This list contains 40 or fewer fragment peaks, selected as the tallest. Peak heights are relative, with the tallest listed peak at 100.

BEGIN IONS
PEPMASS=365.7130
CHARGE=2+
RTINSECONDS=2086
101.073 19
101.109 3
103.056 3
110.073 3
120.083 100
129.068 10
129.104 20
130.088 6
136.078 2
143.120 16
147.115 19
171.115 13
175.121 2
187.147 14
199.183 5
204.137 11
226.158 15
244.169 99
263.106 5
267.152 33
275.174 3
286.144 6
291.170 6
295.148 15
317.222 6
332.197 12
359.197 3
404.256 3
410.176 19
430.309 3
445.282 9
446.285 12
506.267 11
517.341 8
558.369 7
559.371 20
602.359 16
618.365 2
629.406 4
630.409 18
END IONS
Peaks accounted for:
147.115 y1
204.137 y2
317.222 y3
430.309 y4
602.359 y6
129.068 b2
129.104 y1-H2O
130.088 y1-NH3
101.073 a2
101.109 imm K
Interpretation: GAGDILGK - 99%
Elemental formula: C31H55N9O11; Precursor error: +12.8 ppm; Bond coverage: 5 of 7; Neutral mass: 729.411 Da

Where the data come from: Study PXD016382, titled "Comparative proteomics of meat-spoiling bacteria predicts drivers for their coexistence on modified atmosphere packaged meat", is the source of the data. Recorded for this sample: material: bacterial cells; medium: meat simulation medium; time: exponential growth phase. The peptides come from proteins digested with trypsin. Acquisition details: instrument Q Exactive HF-X, fragmentation HCD.